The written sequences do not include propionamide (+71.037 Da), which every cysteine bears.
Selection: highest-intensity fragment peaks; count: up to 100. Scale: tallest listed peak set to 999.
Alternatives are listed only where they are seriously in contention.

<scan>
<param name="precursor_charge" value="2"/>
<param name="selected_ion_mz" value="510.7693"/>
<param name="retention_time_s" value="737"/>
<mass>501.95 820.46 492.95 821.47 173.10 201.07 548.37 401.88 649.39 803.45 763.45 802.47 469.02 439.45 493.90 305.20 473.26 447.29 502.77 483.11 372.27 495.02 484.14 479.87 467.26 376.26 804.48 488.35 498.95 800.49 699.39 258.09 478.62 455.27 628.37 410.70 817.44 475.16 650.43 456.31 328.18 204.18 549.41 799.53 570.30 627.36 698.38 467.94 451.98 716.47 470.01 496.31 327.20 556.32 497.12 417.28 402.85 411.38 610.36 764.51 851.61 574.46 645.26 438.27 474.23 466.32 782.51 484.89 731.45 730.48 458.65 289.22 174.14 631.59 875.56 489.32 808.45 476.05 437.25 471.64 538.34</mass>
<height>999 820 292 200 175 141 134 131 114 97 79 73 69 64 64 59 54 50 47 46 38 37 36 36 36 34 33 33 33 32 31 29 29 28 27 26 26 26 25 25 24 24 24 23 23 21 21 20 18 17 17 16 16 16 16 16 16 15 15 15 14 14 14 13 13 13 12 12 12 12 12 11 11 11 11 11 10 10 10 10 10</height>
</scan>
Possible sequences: {"SLGNTTAATGK": "high"}
Mods: none | Theoretical neutral mass: 1019.5247 Da | Matched intensity: 73% | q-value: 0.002 | Observed mass: 1019.524 Da | Stretches of unproven order: G10-K11
Interpreted peaks:
m/z 173.10: a_2
m/z 201.07: b_2
m/z 204.18: y_2
m/z 258.09: b_3
m/z 305.20: y_3
m/z 372.27: b_4
m/z 376.26: y_4
m/z 401.88: y_9-H2O++
m/z 410.70: y_9++
m/z 447.29: y_5
m/z 455.27: b_5-H2O
m/z 467.26: y_10++
m/z 473.26: b_5
m/z 474.23: b_5 isotope
m/z 501.95: parent-H2O++
m/z 548.37: y_6
m/z 549.41: y_6 isotope
m/z 627.36: b_7-H2O
m/z 628.37: b_7-NH3
m/z 649.39: y_7
m/z 650.43: y_7 isotope
m/z 698.38: b_8-H2O
m/z 699.39: b_8-NH3
m/z 763.45: y_8
m/z 764.51: y_8 isotope
m/z 799.53: b_9-H2O
m/z 800.49: b_9-NH3
m/z 802.47: y_9-H2O
m/z 803.45: y_9-NH3
m/z 804.48: y_9-NH3 isotope
m/z 817.44: b_9
m/z 820.46: y_9
m/z 821.47: y_9 isotope

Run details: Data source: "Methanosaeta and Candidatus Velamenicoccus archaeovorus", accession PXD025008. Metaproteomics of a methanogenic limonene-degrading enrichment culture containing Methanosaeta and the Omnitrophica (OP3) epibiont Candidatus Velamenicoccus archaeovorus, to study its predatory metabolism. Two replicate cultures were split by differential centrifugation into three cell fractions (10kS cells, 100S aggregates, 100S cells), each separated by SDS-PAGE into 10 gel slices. Conditions of this sample: run type: fraction series; organism: Methanosaeta and Candidatus Velamenicoccus archaeovorus (enrichment culture); material: cells; medium: methanogenic medium with limonene as carbon source; extract: 10 000 S pellet (10kS cells); fraction: gel slice 10. For digestion, trypsin was used. The spectra come from LTQ Orbitrap Velos, and fragmentation was by CID. Low-resolution MS/MS; allow 0.5 m/z on fragment masses.